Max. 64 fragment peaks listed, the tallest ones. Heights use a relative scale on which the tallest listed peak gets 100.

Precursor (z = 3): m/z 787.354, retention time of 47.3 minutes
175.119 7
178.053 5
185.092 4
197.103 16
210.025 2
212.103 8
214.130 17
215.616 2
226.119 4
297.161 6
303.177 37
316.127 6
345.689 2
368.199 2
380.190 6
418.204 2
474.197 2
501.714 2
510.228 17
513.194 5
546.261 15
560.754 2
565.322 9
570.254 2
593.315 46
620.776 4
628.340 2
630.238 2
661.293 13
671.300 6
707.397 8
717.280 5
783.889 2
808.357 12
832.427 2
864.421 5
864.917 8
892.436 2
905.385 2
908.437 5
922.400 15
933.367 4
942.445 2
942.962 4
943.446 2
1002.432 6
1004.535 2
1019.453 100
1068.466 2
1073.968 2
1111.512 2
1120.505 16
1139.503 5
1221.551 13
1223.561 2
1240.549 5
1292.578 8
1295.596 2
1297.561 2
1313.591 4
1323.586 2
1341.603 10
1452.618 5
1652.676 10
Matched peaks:
175.119 → y(1)
197.103 → b(2)-17
212.103 → internal PN
214.130 → b(2)
226.119 → internal PQ
297.161 → b(6)(2+)
303.177 → y(2)
316.127 → internal PW[Dioxidation]
345.689 → b(7)(2+)
368.199 → b(4)
380.190 → internal PGPQ
418.204 → y(3)
474.197 → internal PNFD
501.714 → y(8)-17(2+)
510.228 → y(8)(2+)
546.261 → y(4)
560.754 → y(9)(2+)
565.322 → a(6)
570.254 → b(10)(2+)
593.315 → b(6)
620.776 → b(11)(2+)
661.293 → y(5)
671.300 → b(12)(2+)
717.280 → internal PNFDQD
808.357 → y(6)
905.385 → y(7)-17
908.437 → b(8)
922.400 → y(7)
1002.432 → y(8)-17
1019.453 → y(8)
1068.466 → b(9)
1073.968 → y(18)(2+)
1111.512 → a(10)
1120.505 → y(9)
1139.503 → b(10)
1221.551 → y(10)
1240.549 → b(11)
1292.578 → y(11)
1323.586 → b(12)-18
1341.603 → b(12)
1452.618 → y(12)
1652.676 → y(13)-18
Candidates:
1) GRPGPQPW[Dioxidation]C[Carbamidomethyl]ATTPNFDQDQR | 90%
Mods: dioxidation on W8 and carbamidomethylation on C9 | Elemental formula: C99H146N32O34S | Calculated mass: 2359.0400 Da | Intensity explained: 86% | Backbone bonds with an ion: 16 of 19 | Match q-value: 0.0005 | Protein: Coagulation factor XII (F12, P00748) | Position in protein: 65-84 | Measured neutral mass: 2359.040 Da

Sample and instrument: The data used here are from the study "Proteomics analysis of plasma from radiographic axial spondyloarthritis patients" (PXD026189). The sample is from Homo sapiens. Conditions of this sample: material: depleted plasma; treatment: adalimumab; clinical group: axial spondyloarthritis, non-responder. Cleavage enzyme: trypsin. Instrument of acquisition: Q Exactive HF.